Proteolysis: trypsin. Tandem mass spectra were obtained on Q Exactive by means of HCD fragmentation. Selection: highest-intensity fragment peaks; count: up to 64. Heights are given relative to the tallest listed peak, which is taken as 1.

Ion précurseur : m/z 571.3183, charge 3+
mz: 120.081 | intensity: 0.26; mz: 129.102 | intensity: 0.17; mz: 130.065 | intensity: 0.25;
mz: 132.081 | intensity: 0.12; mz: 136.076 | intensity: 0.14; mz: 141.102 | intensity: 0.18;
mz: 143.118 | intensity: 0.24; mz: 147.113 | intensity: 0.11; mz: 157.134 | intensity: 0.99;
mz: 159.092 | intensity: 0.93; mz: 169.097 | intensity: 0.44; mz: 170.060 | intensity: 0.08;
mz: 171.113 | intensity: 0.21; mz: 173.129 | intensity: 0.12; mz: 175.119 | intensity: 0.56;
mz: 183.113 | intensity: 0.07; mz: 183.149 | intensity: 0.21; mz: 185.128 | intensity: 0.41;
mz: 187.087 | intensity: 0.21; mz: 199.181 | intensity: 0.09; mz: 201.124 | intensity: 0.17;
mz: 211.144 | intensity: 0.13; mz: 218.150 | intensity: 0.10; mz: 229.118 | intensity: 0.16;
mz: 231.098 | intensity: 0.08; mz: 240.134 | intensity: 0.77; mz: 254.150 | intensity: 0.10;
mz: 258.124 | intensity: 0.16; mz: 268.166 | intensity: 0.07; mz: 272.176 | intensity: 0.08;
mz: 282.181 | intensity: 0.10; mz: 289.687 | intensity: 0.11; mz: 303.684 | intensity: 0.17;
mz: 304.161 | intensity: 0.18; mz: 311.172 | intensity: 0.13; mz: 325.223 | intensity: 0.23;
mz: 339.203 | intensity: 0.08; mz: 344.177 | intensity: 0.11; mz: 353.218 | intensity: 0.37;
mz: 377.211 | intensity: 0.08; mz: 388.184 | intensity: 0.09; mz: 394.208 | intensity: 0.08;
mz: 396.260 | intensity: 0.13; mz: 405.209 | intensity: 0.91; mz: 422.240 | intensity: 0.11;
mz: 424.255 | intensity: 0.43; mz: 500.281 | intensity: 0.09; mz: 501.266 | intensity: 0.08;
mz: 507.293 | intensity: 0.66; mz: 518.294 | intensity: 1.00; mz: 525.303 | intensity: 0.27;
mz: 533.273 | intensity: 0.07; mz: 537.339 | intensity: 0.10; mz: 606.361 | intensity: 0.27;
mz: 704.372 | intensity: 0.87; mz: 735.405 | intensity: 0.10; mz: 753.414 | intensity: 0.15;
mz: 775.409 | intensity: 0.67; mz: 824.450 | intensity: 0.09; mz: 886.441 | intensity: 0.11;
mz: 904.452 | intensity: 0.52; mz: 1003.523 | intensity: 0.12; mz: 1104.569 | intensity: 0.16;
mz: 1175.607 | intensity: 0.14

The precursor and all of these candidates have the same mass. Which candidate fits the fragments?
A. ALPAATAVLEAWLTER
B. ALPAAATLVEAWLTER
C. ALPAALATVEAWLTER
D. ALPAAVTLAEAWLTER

Answer: C

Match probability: 0.99
What each peak is: int PA-CO 141.10; a2 157.13; imm(W) 159.09; int PA 169.10; int TV-CO 173.13; y1 175.12; int TV-H2O 183.11; int LP-CO 183.15; b2 185.13; int TV 201.12; int LP 211.14; int VE 229.12; int TE 231.10; int PAA 240.13; int AW 258.12; b3 282.18; y2 304.16; a4 325.22; y5-NH3++ 344.18; b4 353.22; y3-NH3 388.18; a5 396.26; y3 405.21; b5 424.26; y4-H2O 500.28; y4-NH3 501.27; y4 518.29; int PAALAT 525.30; b6 537.34; y5 704.37; y6 775.41; y7-H2O 886.44; y7 904.45; y8 1003.52; y9 1104.57; y10 1175.61